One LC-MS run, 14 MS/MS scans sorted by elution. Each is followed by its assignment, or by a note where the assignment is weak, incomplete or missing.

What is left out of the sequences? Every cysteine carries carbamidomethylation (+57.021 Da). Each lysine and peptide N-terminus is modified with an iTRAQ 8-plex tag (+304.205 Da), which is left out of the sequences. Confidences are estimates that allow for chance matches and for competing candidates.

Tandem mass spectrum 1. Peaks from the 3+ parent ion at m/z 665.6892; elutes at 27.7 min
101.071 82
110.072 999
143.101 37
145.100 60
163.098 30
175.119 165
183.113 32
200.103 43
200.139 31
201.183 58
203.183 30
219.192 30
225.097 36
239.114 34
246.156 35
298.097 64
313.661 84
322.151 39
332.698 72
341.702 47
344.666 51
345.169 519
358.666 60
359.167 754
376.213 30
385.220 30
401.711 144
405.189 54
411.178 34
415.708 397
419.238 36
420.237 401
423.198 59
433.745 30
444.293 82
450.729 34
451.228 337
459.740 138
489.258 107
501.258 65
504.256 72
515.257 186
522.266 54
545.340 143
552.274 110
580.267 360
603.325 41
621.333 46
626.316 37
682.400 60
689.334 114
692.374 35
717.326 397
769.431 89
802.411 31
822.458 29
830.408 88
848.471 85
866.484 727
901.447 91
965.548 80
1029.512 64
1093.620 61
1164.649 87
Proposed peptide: DCHLAQVPSHTVVAR selected as M+1 (99%)
Peak annotations: H immonium 110.07, b3^2 359.17, y8 866.48, b1 420.24, b4^2 415.71, b3 717.33, b2 580.27, b5^2 451.23, b6^2 515.26, y1 175.12, y5 545.34, a3 689.33, a2 552.27, b5 901.45, y7 769.43, b4 830.41, y11 1164.65, y8-18 848.47, y4 444.29, Q immonium 101.07, y9 965.55, y6-18^2 332.70, b6 1029.51, CH internal 298.10, y10 1093.62, y6 682.40, PSHT internal 423.20, PSHTV internal 522.27, y6^2 341.70, PSHTVV internal 621.33, AQ internal 200.10, PSH internal 322.15, SH internal 225.10, y2 246.16, CHL internal 411.18, HT internal 239.11, y7^2 385.22, y7-18^2 376.21, y8^2 433.75

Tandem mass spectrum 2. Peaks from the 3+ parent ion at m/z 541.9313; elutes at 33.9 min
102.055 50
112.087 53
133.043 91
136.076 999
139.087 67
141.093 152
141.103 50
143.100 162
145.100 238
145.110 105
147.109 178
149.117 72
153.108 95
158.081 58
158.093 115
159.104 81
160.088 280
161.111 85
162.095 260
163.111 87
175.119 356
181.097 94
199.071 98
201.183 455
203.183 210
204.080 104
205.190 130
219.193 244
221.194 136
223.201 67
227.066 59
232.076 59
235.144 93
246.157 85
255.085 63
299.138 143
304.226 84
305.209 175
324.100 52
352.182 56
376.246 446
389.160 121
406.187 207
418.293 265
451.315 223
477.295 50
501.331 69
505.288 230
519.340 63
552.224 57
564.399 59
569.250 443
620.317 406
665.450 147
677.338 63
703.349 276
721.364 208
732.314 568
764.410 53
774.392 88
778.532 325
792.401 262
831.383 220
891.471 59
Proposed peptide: AEDTAVYYCAR selected as M+1 (99%)
Peak annotations: Y immonium 136.08, y5 732.31, b1 376.25, y4 569.25, b3 620.32, y1 175.12, b4-18 703.35, b5 792.40, b2 505.29, y6 831.38, b4 721.36, y3 406.19, y3-17 389.16, y1-17 158.09, CA-28 internal 204.08, C(cam) immonium 133.04, b5-18 774.39, y2 246.16, CA internal 232.08, b6 891.47, y4-17 552.22, R-17 immonium 112.09, a5 764.41, YC internal 324.10, a2 477.30, E immonium 102.06

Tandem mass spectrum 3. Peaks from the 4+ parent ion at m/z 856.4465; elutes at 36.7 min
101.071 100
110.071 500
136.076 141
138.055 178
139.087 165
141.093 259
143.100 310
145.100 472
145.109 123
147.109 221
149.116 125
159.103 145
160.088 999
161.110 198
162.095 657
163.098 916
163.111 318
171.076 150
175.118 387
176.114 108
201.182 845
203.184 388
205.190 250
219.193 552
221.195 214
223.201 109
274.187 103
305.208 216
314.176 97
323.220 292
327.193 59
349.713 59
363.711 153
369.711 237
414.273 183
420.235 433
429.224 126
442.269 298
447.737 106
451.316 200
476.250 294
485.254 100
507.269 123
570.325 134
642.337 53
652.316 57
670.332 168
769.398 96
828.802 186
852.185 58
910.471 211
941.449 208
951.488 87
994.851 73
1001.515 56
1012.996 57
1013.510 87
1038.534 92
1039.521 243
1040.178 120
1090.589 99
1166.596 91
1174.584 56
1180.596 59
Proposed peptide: HQGVMVGMGQKDSYVGDEAQ[Deamidated]SKR selected as M+2 (15%); alternatively HQGVMVGMGQ[Deamidated]KDSYVGDEAQSKR selected as M+2 (15%); alternatively HQGVMVGMGQKDSYVGDEAQSKR selected as M+3 (15%); alternatively other (55%)
Peak annotations under the best match: H immonium 110.07, y1 175.12, b1 442.27, intact tag 305.21, a1 414.27, b4^2 363.71, Y immonium 136.08, b2 570.33, b5^2 429.22, b7^2 507.27, Q immonium 101.07, b3^2 314.18

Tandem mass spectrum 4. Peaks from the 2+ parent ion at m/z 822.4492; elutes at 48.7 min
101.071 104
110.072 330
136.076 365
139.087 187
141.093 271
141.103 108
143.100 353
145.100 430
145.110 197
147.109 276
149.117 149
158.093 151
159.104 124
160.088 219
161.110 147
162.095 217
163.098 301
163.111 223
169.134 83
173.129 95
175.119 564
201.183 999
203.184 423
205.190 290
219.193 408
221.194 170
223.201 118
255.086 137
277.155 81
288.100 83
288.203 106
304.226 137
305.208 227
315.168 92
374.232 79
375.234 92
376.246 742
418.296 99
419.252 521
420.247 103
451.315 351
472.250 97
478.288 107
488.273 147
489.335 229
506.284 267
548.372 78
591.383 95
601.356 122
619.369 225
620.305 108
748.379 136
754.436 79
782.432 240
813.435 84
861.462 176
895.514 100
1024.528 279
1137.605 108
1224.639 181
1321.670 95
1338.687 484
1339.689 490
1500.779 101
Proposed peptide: NSLYLQMNSLR selected as M+1 (99%)
Peak annotations: y1 175.12, b1 419.25, Y immonium 136.08, y8 1024.53, b2 506.28, b4 782.43, b3 619.37, y10 1224.64, y7 861.46, y1-17 158.09, b2-18 488.27, y6 748.38, b3-18 601.36, y9 1137.61, a2 478.29, y2 288.20, Q immonium 101.07, b5 895.51, y4-17 472.25, a3 591.38, NSL internal 315.17, y3 375.23, prec-17^2 813.44, a4 754.44

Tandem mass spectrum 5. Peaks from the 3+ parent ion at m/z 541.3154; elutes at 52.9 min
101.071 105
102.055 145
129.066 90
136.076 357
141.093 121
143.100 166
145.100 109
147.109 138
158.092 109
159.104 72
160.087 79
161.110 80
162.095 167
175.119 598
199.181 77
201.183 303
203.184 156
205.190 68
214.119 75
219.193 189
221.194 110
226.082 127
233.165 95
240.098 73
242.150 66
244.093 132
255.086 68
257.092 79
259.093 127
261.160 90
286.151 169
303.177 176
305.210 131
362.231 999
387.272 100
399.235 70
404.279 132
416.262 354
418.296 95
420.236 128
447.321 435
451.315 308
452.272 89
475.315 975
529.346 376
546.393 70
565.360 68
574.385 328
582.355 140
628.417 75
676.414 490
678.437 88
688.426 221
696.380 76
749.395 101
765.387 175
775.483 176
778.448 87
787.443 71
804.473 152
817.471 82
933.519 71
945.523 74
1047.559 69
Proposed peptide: GIVNEQFLLQR selected as M+1 (99%)
Peak annotations: b1 362.23, b2 475.32, y1 175.12, y5 676.41, a2 447.32, y4 529.35, y3 416.26, b3 574.39, b4 688.43, y2 303.18, y2-17 286.15, y6 804.47, E immonium 102.06, NE internal 244.09, NE-18 internal 226.08, y1-17 158.09, Q immonium 101.07, FL-28 internal 233.17, FL internal 261.16, b5 817.47, VN internal 214.12, b6 945.52, y7 933.52, y6-17 787.44, a3 546.39, y3-17 399.24, y8 1047.56, LQ internal 242.15

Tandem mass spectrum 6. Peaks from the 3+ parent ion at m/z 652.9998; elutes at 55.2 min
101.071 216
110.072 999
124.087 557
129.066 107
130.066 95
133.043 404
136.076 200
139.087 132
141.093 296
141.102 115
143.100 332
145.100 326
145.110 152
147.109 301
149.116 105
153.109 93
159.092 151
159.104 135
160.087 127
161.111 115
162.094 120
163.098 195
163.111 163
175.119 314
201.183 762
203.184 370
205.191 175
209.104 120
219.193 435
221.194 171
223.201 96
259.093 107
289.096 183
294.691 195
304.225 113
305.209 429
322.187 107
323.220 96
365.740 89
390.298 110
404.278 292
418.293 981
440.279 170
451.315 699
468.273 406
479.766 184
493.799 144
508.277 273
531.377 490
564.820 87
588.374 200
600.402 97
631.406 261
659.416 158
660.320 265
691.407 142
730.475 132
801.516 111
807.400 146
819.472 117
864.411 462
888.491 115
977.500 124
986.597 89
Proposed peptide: LLCQCLGFGSGHFR selected as M+1 (99%)
Peak annotations: H immonium 110.07, b1 418.29, b2 531.38, y8 864.41, C(cam) immonium 133.04, y1 175.12, y6 660.32, Q immonium 101.07, y7 807.40, b3 691.41, y9 977.50, b4 819.47, a1 390.30, y2 322.19

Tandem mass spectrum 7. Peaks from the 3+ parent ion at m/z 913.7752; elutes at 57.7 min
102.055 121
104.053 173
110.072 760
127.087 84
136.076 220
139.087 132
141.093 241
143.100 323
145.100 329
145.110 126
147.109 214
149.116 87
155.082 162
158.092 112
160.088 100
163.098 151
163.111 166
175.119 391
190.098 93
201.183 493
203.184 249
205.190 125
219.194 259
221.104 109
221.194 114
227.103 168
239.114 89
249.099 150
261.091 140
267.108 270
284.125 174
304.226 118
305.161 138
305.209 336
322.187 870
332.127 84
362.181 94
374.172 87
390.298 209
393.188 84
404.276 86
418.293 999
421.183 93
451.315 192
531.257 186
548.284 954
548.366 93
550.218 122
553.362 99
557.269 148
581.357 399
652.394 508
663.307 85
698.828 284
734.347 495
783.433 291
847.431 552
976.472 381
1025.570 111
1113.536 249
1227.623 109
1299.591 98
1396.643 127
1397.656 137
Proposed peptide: IYAMEISDNPGEHELGEPEFR selected as M+2 (98%)
Peak annotations: b1 418.29, y4 548.28, y2 322.19, H immonium 110.07, y7 847.43, b3 652.39, y6 734.35, b2 581.36, y1 175.12, y8 976.47, b4 783.43, y12^2 698.83, EH internal 267.11, y9 1113.54, Y immonium 136.08, a1 390.30, y4-17 531.26, PGE internal 284.13, M immonium 104.05, EP internal 227.10, PG internal 155.08, EH-18 internal 249.10, y9^2 557.27, ME internal 261.09, y2-17 305.16, y12 isotope 1397.66, y12 1396.64, E immonium 102.06, y1-17 158.09, b6 1025.57, b8 1227.62, a2 553.36, y11 1299.59, PGEH internal 421.18, EH-28 internal 239.11, MEI internal 374.17, PGEHEL internal 663.31, AME internal 332.13, PG-28 internal 127.09

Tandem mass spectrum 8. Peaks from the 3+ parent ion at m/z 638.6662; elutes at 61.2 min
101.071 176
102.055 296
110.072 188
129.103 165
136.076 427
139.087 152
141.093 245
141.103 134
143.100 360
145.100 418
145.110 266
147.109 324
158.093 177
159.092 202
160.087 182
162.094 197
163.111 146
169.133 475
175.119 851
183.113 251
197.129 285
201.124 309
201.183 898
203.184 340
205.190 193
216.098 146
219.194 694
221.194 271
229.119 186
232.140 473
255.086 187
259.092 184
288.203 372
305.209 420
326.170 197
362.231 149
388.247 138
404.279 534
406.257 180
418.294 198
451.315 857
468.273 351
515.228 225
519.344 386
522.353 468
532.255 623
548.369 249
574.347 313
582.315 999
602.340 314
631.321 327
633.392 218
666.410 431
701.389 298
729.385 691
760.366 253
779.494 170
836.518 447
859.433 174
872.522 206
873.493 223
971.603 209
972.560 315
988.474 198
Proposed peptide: YNFPVEVEVPMER selected as M+1 (99%)
Peak annotations: b2 582.32, y1 175.12, b3 729.39, y4 532.26, Y immonium 136.08, b1 468.27, y5 631.32, a3 701.39, E immonium 102.06, y6 760.37, y4-17 515.23, y8 988.47, PVE internal 326.17, y1-17 158.09, y7 859.43

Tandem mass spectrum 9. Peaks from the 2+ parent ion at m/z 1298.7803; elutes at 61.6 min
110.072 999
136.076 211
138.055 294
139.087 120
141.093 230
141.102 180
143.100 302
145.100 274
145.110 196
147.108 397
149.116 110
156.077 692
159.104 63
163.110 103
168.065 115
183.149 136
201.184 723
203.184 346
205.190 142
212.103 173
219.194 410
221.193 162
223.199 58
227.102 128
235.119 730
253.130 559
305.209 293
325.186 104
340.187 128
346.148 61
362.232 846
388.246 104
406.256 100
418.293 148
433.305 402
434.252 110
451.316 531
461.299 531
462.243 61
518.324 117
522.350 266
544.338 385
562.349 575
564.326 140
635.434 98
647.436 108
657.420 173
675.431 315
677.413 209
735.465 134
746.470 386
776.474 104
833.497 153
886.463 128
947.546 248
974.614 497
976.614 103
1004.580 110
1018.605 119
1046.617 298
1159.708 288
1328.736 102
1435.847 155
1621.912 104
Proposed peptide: GVTIASGGVLPNIHPELLAK selected as M+2 (98%)
Peak annotations: H immonium 110.07, b1 362.23, HP internal 235.12, b3 562.35, y1 451.32, b2 461.30, y6 974.61, a2 433.31, b5 746.47, b3-18 544.34, b4 675.43, b9 1046.62, intact tag 305.21, b10 1159.71, y2 522.35, b8 947.55, b4-18 657.42, PN internal 212.10, y10 1435.85, b6 833.50, PE internal 227.10, PEL internal 340.19, a4 647.44, LPN internal 325.19, y3 635.43, PNIH internal 462.24

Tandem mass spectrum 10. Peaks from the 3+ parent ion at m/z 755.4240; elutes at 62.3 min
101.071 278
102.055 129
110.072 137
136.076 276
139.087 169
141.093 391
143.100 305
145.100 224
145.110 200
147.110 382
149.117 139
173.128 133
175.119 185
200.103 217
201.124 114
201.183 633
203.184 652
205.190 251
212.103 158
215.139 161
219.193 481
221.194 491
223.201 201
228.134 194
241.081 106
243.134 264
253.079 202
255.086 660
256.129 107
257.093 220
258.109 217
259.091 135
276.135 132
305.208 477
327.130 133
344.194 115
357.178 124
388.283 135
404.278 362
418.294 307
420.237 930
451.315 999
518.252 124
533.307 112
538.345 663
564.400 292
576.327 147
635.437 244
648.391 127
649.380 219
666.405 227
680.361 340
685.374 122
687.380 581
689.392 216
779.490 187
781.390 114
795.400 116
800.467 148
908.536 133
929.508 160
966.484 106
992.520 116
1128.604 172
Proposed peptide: DPYTGQSVSLFQALK selected as M+2 (98%)
Peak annotations: y1 451.32, b1 420.24, b3 680.36, y2 564.40, Q immonium 101.07, Y immonium 136.08, y3 635.44, b4 781.39, b6 966.48

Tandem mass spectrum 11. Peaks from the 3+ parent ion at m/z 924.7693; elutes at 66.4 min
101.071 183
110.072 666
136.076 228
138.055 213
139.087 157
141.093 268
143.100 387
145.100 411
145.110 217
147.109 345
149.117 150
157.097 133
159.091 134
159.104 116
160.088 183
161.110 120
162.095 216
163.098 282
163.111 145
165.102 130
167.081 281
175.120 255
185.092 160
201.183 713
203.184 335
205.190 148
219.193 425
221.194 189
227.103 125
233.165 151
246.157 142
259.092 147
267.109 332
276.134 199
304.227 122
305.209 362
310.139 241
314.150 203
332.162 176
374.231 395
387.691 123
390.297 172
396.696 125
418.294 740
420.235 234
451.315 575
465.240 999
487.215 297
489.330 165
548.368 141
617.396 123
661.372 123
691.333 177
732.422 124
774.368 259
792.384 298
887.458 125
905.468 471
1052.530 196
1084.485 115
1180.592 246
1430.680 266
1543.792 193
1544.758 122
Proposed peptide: CPETLFQPSFIGM[Oxidation]ESAGIHETT (75%); alternatively CPETLFQP[Oxidation]SFIGMESAGIHETT (10%)
Peak annotations under the best match: b1 465.24, H immonium 110.07, b5 905.47, intact tag 305.21, b4 792.38, y4 487.22, b4-18 774.37, b7 1180.59, b6 1052.53, Q immonium 101.07, b3 691.33, b5-18 887.46, y11-64 1084.49

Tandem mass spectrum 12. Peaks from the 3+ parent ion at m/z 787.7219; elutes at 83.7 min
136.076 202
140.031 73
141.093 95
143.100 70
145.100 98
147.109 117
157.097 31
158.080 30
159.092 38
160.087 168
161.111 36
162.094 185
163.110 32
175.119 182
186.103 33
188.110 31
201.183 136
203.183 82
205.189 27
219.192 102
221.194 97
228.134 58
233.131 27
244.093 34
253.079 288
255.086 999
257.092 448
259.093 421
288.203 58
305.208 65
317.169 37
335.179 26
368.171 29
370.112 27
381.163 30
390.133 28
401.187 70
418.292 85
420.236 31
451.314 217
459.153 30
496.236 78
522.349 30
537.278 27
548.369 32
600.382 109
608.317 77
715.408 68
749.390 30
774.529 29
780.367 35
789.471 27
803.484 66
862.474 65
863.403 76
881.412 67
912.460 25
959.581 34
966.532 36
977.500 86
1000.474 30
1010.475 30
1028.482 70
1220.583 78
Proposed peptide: STN[Deamidated]GDTFLGGEDFDQALLR (95%)
Peak annotations: y1 175.12, y5 600.38, y8 977.50, y11 1220.58, b3 608.32, b6-18 863.40, b7 1028.48, y6 715.41, b6 881.41, y7 862.47, y2 288.20, b5 780.37, b7-18 1010.48

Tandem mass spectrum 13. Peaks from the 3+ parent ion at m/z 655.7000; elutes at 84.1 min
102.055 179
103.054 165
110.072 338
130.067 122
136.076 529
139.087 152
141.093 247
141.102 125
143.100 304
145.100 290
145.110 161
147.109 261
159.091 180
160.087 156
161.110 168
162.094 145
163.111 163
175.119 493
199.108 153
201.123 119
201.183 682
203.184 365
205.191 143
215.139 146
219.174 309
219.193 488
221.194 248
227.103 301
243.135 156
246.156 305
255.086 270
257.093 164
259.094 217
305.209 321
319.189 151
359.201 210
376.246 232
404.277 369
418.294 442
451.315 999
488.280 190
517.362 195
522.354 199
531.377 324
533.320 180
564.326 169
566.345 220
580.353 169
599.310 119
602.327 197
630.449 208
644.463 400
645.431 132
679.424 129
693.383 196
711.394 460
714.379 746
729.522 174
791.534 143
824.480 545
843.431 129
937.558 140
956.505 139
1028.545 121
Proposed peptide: ATSFLLALEPELEAR selected as M+1 (99%)
Peak annotations: y6 714.38, b5 824.48, y1 175.12, b4 711.39, y2 246.16, b1 376.25, b4-18 693.38, y4 488.28, E immonium 102.06, b3 564.33, b6 937.56, y8 956.51, y7 843.43, y5-18 599.31

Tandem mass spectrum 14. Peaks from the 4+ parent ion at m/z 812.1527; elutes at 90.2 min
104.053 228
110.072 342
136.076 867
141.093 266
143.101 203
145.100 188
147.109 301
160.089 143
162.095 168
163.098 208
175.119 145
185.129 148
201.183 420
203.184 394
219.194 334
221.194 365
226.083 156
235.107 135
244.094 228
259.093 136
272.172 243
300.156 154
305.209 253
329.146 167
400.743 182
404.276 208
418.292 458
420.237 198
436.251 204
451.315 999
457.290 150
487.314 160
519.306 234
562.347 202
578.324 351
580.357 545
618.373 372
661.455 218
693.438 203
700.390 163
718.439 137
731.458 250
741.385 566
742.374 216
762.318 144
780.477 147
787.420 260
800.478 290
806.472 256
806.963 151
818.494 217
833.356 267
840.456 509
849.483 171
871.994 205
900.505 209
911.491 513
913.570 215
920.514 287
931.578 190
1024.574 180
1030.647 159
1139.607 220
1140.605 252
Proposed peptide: LCYVALDFEQEMATAASSSSLEKS (90%)
Peak annotations: Y immonium 136.08, b3 741.39, b5 911.49, b4 840.46, b1 418.29, b2 578.32, intact tag 305.21, b7 isotope 1140.61, M immonium 104.05, b7 1139.61, b6 1024.57, y5-18 849.48, ALD internal 300.16, y4 780.48

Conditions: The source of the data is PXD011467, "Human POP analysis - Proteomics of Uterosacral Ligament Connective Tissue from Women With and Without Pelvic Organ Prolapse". Species sampled: Homo sapiens. Recorded for this sample: material: uterosacral ligament connective tissue. Digest: trypsin. Data acquired on Q Exactive.